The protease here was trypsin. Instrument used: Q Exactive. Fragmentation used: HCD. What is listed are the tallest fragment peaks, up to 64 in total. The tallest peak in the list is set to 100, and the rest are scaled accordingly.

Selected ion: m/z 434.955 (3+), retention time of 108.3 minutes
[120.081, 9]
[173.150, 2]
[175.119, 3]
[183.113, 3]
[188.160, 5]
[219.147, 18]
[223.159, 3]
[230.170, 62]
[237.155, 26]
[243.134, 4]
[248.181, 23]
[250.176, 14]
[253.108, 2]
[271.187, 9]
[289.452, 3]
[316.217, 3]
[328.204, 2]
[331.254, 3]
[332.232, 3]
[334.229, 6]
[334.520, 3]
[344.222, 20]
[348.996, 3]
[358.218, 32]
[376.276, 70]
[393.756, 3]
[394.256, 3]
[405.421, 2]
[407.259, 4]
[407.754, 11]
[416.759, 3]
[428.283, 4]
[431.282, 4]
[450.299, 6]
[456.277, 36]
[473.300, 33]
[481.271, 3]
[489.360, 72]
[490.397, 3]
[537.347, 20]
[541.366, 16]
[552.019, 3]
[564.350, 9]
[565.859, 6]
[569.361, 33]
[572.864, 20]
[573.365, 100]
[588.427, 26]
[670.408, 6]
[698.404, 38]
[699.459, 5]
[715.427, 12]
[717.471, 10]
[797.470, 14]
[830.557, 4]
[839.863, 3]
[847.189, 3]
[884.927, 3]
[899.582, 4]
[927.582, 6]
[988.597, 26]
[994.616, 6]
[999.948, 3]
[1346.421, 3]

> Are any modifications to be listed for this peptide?
Yes, this peptide carries a TMT 6/10/11-plex tag on the N-terminus and a TMT 6/10/11-plex tag on K7.

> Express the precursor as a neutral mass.
Neutral mass: 1301.843 Da; formula: (m/z − 1.00728) × 3.

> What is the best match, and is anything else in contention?
[TMT6plex]-SRIEVLK[TMT6plex] (99%)

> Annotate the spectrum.
376.276 (y1), 489.360 (y2), 588.427 (y3), 717.471 (y4), 830.557 (y5), 473.300 (b2), 237.155 (b2++), 715.427 (b4), 358.218 (b4++), 407.754 (b5++), 927.582 (b6), 699.459 (y4-H2O), 456.277 (b2-NH3), 569.361 (b3-NH3), 698.404 (b4-NH3), 797.470 (b5-NH3), 899.582 (a6), 243.134 (internal-IE), 230.170 (whole tag)

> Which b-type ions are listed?
b2, b4, b5 and b6.

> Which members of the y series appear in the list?
y1, y2, y3, y4 and y5.

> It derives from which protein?
Fibrinogen alpha chain (FGA, P02671), residues 136 to 142.